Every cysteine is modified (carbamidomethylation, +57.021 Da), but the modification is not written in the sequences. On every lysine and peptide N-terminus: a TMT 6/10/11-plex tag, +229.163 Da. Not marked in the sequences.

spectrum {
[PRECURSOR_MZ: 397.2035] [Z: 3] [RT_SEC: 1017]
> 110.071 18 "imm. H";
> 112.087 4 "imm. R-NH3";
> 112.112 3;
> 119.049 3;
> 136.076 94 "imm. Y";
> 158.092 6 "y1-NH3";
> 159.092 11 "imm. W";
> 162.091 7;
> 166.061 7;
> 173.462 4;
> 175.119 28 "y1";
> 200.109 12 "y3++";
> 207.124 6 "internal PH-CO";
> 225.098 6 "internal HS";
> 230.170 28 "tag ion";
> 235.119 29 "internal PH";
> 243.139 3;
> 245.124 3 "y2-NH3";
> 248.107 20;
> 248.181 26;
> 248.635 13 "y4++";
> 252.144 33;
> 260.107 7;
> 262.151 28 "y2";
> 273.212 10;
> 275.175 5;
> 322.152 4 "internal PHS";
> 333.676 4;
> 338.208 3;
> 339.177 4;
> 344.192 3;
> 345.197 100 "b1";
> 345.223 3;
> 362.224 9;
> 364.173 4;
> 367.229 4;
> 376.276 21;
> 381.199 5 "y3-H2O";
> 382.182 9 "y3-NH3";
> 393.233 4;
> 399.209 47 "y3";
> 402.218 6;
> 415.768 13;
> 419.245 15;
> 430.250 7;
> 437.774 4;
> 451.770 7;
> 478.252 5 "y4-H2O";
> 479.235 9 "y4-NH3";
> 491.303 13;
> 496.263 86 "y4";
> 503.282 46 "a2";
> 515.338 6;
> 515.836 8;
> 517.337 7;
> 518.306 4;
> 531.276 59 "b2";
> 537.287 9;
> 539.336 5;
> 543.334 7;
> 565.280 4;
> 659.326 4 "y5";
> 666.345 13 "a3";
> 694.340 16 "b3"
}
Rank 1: DWYPHSR
Confidence in the match: 99%
Next best: nothing close
Modified residues: only the fixed ones
Theoretical neutral mass: 1188.5879 Da
Precursor mass error: +0.6 ppm
Explained intensity: 69%
Bond coverage: 6 of 6
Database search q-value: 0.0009
Taxon: Homo sapiens
Residues whose order the peaks leave open: none

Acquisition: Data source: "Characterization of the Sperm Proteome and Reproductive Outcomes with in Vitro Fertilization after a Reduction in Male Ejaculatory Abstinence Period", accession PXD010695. The origin of the sample is Homo sapiens. The digest was prepared with trypsin. MS instrument: Orbitrap Fusion | fragmentation: HCD.